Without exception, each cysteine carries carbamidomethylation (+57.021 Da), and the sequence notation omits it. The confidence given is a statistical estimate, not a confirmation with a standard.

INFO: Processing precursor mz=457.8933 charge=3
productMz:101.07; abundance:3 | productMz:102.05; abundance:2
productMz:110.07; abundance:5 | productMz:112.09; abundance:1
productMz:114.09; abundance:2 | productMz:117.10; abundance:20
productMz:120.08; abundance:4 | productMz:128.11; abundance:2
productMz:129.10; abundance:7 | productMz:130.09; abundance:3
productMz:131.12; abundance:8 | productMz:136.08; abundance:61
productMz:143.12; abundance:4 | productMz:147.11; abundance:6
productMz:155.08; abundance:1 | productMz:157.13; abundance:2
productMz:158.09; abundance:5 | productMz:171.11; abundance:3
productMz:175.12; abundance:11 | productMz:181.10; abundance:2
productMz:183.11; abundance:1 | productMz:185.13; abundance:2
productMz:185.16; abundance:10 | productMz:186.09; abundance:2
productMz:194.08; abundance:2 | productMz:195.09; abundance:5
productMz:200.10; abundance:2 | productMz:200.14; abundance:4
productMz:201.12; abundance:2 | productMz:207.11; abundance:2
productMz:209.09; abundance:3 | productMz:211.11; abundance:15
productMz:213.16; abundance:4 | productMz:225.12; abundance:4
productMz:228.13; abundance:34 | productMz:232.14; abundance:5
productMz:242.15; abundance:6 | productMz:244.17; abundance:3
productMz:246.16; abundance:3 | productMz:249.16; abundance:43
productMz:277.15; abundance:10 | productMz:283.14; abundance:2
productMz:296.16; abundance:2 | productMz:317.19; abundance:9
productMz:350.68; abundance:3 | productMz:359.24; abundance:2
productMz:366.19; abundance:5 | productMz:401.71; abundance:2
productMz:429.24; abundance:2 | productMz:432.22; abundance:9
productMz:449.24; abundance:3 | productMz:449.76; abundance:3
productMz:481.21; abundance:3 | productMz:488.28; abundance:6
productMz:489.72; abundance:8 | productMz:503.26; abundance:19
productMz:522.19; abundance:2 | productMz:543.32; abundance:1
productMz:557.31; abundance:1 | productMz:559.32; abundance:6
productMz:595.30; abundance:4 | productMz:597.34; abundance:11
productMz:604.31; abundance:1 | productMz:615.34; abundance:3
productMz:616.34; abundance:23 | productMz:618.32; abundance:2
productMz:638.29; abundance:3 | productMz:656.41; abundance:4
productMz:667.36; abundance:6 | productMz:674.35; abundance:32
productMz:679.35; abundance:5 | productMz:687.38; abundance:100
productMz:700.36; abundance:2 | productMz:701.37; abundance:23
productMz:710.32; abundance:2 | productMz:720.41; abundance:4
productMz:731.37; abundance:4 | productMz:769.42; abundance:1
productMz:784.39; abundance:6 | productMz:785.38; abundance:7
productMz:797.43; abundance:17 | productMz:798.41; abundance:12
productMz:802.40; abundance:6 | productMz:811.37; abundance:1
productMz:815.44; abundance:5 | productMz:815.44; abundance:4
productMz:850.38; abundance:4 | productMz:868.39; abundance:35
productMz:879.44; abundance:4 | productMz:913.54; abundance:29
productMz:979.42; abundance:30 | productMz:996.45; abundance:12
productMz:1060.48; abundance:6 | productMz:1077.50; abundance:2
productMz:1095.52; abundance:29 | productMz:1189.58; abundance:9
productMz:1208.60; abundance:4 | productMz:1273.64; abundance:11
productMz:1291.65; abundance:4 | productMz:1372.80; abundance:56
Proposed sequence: YIVQGTDHPEGR
Estimated probability: 99%
Close rivals: -
Precursor error: +0.1 ppm
Order not fixed by the main ion series: H8-P9
Peak identities: Q immonium at 101.07 | E immonium at 102.05 | H immonium at 110.07 | R-NH3 immonium at 112.09 | Y immonium at 136.08 | y1-NH3 at 158.09 | y1 at 175.12 | y3++ at 181.10 | y2 at 232.14 | a2 at 249.16 | b2 at 277.15 | y9-H2O++ at 489.72 | y5 at 595.30 | y6 at 710.32 | y7 at 811.37 | y8-H2O at 850.38 | y8 at 868.39 | y9-NH3 at 979.42 | y9 at 996.45 | y10-H2O at 1077.50 | y10 at 1095.52 | y11 at 1208.60

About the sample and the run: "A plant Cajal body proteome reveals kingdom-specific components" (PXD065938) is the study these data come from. The sample comes from Nicotiana benthamiana. The study isolates plant Cajal bodies from Nicotiana benthamiana leaves by fluorescence-activated nuclei and particle sorting of coilin-GFP-labelled particles and profiles them by label-free proteomics against nuclear input and negative-control samples. TurboID proximity labelling with Cajal body proteins as baits, against free TurboID, complements the isolated proteome. The deposited runs are search-engine peak list partitions, each pooling spectra from all samples of one experiment. The peptides result from digestion with trypsin. The peak lists were processed by MaxQuant, which moves fragments of known charge to their 1+ m/z.